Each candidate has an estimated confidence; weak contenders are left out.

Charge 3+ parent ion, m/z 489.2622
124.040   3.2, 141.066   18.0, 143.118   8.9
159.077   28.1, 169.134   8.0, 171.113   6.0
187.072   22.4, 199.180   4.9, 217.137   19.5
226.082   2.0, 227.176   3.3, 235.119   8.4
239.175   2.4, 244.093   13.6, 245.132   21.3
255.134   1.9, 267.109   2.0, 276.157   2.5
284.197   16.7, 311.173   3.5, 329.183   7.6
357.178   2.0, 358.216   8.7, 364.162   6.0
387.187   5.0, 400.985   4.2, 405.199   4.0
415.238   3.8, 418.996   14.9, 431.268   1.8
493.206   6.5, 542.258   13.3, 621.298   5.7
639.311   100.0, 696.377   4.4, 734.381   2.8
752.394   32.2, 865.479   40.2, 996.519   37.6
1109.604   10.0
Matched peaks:
m/z 276.16: y(2)+ +EK
m/z 405.20: y(3)+ +E
m/z 542.26: y(4)+ +H
m/z 639.31: y(5)+ +P
m/z 752.39: y(6)+ +L
m/z 865.48: y(7)+ +L
m/z 996.52: y(8)+ +M
m/z 1109.60: y(9)+ +L
m/z 187.07: b(2)+ +GE
m/z 244.09: b(3)+ +G
m/z 357.18: b(4)+ +L
m/z 387.19: y(3)-H2O+
m/z 621.30: y(5)-H2O+
m/z 734.38: y(6)-H2O+
m/z 226.08: b(3)-H2O+
m/z 696.38: b(7)-H2O+
m/z 159.08: a(2)+
m/z 329.18: a(4)+
m/z 143.12: GL-CO internal
m/z 171.11: GL internal
m/z 199.18: LL-CO internal
m/z 217.14: LM-CO internal
m/z 227.18: LL internal
m/z 235.12: PH internal
m/z 245.13: LM internal
m/z 267.11: HE internal
m/z 284.20: GLL internal
m/z 358.22: LLM internal
m/z 364.16: PHE internal
m/z 415.24: GLLM internal
m/z 493.21: PHEE internal
Possible identities:
1) GEGLLMLLPHEEK, probability 0.99
Modified residues: none; Monoisotopic mass: 1464.7647 Da; Mass error: +0.1 ppm; Matched intensity: 89%; Cleavages seen: 10 of 12; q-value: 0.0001; Measured neutral mass: 1464.765 Da; Residues whose order the peaks leave open: G1-E2, E12-K13

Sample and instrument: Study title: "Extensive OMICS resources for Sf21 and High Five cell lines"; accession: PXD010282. Species listed for the study: Spodoptera frugiperda and Trichoplusia ni. Experimental condition: strain: High Five; material: cells; extract: tryptic peptides, high pH reversed-phase prefractionated; method: MaxQuant Andromeda peak list, HCD FTMS. The protease used was trypsin. Charge deconvolution was applied to those fragments whose charge was readable.